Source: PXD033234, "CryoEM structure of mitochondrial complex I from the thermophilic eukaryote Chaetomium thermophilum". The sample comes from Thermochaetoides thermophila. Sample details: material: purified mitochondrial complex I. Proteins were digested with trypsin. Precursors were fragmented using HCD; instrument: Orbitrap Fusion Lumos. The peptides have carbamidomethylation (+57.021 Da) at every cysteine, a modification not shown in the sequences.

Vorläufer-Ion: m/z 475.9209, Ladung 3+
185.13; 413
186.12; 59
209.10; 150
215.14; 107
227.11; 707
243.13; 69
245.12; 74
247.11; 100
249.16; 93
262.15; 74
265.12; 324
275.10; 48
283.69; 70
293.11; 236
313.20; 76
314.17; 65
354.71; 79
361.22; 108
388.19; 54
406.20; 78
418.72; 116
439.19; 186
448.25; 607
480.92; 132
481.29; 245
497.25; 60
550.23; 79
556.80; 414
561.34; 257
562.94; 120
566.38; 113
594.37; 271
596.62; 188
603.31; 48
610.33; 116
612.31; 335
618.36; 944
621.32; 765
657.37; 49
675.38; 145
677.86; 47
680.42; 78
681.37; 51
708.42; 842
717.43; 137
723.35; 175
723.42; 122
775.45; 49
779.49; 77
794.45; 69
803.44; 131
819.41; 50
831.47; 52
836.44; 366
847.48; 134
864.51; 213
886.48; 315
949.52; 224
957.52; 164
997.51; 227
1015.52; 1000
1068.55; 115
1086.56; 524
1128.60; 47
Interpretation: AIEYILRQPDAH (firm, 99%)
Formula: C64H100N18O19
Bond coverage: 8 of 11
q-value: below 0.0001
Protein match: Acyl carrier protein (CTHT_0050230, G0SBG9)
Order not shown by the fragments: R7-Q8, P9-D10, A11-H12
Identified fragments:
621.32  y10²⁺
227.11  y2
556.80  y9²⁺
185.13  b2
836.44  y7
612.31  y10-H2O²⁺
949.52  y8
439.19  y4
723.35  y6
209.10  y2-H2O
418.72  y7²⁺
550.23  y5-NH3
406.20  int. IEY
314.17  b3
497.25  int. RQPD
388.19  int. IEY-H2O
819.41  y7-NH3
677.86  y11²⁺
Likely also present: GVRPAINVGLSVSR, charge 3, m/z 475.62; its peaks: y2 262.15, b3 313.20, y3 361.22, y4 448.25, b5 481.29, y5 561.34, b6 594.37, y6 618.36, b7 708.42, y7 717.43, y8 831.47, b9 864.51